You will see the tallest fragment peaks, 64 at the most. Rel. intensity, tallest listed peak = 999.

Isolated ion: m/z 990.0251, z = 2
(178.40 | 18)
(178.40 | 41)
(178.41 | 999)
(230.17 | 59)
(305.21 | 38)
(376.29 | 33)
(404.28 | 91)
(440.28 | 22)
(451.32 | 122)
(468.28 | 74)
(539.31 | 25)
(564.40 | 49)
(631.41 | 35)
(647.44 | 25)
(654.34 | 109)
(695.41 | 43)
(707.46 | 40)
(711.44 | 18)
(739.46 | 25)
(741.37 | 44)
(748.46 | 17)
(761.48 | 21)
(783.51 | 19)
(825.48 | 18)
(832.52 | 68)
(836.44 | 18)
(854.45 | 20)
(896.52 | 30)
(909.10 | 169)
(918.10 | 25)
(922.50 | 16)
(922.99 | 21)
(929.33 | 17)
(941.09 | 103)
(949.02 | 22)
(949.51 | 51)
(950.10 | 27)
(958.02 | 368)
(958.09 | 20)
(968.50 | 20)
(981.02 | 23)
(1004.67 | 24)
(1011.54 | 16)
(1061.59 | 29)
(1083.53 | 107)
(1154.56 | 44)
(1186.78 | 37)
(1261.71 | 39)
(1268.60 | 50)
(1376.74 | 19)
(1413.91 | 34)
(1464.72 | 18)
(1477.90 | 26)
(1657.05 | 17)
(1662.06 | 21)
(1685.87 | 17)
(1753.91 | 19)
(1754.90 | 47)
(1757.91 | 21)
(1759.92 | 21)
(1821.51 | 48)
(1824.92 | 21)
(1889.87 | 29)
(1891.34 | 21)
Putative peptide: [TMTpro]-YADSLNDANM[Oxidation]LK[TMTpro], confident, 99%
Monoisotopic mass: 1978.0327 Da; Bond coverage: 11 of 11; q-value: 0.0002; Species: Homo sapiens
Assigned peaks:
305.21	whole tag
440.28	a1
451.32	y1
468.28	b1
539.31	b2
564.40	y2
647.44	y3-CH4SO
654.34	b3
711.44	y3
741.37	b4
761.48	y4-CH4SO
825.48	y4
832.52	y5-CH4SO
836.44	b5-H2O
854.45	b5
896.52	y5
958.02	precursor-CH4SO 2+
968.50	b6
981.02	precursor-H2O 2+
1011.54	y6
1061.59	y7-CH4SO
1083.53	b7
1154.56	b8
1261.71	y9-CH4SO
1268.60	b9
1376.74	y10-CH4SO
1464.72	b11-CH4SO

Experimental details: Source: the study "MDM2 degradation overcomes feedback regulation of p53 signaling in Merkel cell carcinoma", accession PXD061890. The sample under study is from Homo sapiens. Peptides were generated by digestion with trypsin. Precursors were fragmented using HCD; instrument: Orbitrap Fusion Lumos.